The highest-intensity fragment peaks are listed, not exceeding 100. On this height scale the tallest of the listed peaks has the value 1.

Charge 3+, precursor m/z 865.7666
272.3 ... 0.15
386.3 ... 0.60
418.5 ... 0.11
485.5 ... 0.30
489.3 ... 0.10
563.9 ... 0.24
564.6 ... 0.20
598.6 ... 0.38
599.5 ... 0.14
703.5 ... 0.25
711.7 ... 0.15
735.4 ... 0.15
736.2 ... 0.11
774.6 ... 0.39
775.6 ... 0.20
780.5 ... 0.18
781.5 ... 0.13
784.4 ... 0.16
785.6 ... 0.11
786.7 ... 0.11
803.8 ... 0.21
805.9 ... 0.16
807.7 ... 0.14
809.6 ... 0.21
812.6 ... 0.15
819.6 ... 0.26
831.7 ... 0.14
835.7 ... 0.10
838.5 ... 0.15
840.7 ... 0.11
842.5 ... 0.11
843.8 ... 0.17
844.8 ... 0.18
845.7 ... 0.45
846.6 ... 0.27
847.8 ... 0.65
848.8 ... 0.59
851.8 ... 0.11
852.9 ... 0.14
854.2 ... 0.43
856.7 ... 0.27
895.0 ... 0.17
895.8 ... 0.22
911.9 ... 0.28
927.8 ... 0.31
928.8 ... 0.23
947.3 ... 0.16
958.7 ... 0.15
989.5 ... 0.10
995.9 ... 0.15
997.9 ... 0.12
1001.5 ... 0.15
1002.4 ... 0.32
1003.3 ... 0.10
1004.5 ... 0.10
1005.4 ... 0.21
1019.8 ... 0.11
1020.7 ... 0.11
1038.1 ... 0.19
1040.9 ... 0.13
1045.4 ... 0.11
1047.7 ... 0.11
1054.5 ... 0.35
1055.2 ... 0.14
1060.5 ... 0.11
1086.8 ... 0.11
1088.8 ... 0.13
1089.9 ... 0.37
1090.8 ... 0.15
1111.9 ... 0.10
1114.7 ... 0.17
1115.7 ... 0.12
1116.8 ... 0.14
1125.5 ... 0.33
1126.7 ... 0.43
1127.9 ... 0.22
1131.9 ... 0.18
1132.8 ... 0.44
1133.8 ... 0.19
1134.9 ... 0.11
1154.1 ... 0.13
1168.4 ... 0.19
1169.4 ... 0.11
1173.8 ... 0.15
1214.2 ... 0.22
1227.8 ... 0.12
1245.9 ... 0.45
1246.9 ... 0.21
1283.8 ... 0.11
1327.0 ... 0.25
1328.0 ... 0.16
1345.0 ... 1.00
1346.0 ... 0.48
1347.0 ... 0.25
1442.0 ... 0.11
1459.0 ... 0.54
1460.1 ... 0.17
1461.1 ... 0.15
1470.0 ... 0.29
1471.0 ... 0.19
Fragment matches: 845.7 = y9; 1126.7 = y12; 774.6 = y8; 1089.9 = b20²⁺; 1054.5 = b19²⁺ or y20²⁺; 1125.5 = b21²⁺; 1470.0 = b12; 911.9 = b16²⁺; 846.6 = y9+i; 819.6 = b14²⁺; 703.5 = y7; 1127.9 = y12+i; 775.6 = y8+i; 1471.0 = b12+i; 1168.4 = y22²⁺; 947.3 = b17²⁺; 784.4 = b13²⁺; 958.7 = y10; 272.3 = y2-H2O; 831.7 = b7; 1154.1 = b22²⁺; 418.5 = y4; 1283.8 = b11; 489.3 = y5 or b4
Likeliest peptide: FIDIDNIHTDVWPAIAADVAAGDR 99%
Share of listed intensity explained: 26%
Bond coverage: 12 of 23
Order taken from the database: F1-I2, D3-I7, H8-V11, D18-A20, D23-R24

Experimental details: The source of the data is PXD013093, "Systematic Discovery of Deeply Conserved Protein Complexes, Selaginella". The biological material was derived from Selaginella moellendorffii. Sample conditions: run type: fraction series; material: green tissue; extract: native protein extract, size exclusion chromatography; fraction: SEC fraction 05. The digestion used trypsin. Acquired on Orbitrap Fusion Lumos. Low-resolution MS/MS; allow 0.5 m/z on fragment masses.